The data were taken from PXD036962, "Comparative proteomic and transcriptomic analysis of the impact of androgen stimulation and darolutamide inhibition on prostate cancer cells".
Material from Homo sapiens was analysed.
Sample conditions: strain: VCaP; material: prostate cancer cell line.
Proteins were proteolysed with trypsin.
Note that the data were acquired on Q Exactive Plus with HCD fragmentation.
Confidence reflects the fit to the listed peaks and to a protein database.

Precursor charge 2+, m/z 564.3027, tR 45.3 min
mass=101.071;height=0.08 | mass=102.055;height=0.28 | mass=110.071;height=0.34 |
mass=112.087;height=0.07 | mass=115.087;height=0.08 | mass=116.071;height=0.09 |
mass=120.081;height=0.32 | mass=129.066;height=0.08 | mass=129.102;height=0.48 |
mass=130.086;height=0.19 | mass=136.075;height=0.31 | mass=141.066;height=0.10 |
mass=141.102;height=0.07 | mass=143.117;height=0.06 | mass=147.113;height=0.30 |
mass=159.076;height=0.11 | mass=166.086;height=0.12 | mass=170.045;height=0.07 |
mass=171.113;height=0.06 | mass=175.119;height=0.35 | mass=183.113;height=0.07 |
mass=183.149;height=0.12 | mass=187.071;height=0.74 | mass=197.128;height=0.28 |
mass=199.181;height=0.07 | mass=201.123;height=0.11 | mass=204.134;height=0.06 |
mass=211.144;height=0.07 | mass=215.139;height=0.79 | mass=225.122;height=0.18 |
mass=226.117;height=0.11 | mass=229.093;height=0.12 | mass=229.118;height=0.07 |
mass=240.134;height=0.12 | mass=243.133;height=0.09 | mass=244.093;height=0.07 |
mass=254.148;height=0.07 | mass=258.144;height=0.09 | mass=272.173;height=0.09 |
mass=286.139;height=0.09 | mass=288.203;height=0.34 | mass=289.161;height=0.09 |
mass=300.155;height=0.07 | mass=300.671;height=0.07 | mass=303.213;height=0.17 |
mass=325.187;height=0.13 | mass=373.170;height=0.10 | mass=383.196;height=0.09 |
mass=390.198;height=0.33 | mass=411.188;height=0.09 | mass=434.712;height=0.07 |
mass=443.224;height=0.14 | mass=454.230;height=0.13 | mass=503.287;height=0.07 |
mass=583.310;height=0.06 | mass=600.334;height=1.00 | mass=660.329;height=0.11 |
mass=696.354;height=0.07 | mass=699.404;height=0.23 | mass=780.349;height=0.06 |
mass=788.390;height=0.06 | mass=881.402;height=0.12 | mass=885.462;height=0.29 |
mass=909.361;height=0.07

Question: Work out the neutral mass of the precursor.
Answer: 1126.591 Da, found by subtracting 1.00728 from the m/z and multiplying the difference by 2.

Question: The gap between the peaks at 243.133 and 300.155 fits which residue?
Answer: The peaks are 57.022 apart, matching glycine (G) with residue mass 57.021.

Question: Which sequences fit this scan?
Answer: ELGEVPINEK (0.99)

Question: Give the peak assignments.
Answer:
- 600.334: y5
- 215.139: a2
- 129.102: y1-H2O
- 390.198: y3
- 147.113: y1
- 885.462: y8
- 102.055: a1
- 699.404: y6
- 130.086: y1-NH3
- 225.122: b2-H2O
- 325.187: internal-PIN
- 454.230: internal-PINE
- 373.170: y3-NH3
- 258.144: y2-H2O
- 243.133: b2
- 411.188: b4-H2O
- 286.139: internal-GEV
- 300.671: y5²⁺
- 503.287: y4
- 300.155: b3
- 583.310: y5-NH3